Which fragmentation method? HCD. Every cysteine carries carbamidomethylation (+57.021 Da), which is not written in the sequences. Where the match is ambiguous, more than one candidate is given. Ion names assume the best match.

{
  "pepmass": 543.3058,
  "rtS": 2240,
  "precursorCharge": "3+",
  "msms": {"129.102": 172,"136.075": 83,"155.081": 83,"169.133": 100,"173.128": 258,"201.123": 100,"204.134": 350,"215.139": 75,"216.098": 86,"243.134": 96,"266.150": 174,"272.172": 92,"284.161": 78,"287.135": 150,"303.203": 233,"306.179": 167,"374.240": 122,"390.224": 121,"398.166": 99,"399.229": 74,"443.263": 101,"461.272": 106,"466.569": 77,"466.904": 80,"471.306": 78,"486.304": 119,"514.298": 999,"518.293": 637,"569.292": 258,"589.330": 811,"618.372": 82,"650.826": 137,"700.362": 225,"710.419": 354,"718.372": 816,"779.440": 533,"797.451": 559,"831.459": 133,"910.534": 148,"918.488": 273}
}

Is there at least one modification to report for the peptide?
No reportable modification.

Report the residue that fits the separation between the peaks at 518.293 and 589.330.
It works out to 71.037, which fits alanine (A) (residue mass 71.037).

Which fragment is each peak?
514.30 b6, 718.37 y8, 589.33 y7, 518.29 y6, 797.45 b9, 779.44 b9-H2O, 710.42 b8, 204.13 y2, 918.49 y10, 173.13 internal SI-CO, 303.20 y3, 700.36 y8-H2O, 266.15 internal PVS-H2O, 129.10 y1-H2O, 306.18 b7++, 287.14 internal SGAA, 910.53 b10, 831.46 y9, 374.24 y4, 390.22 b9-H2O++, 486.30 a6, 461.27 y5, 443.26 b5, 201.12 internal SI, 243.13 internal IE, 216.10 internal SGA, 284.16 internal PVS, 215.14 internal IE-CO, 399.23 b9++

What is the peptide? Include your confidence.
KVSGAAPVSIEAGSAVGK (99%)

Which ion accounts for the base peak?
The peak at m/z 514.298 belongs to b6, i.e. the first 6 residues (KVSGAA), charge 1+.

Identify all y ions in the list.
y2, y3, y4, y5, y6, y7, y8, y9 and y10.

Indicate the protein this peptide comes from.
Mucin-20 (MUC20, Q8N307), residues 545 to 562.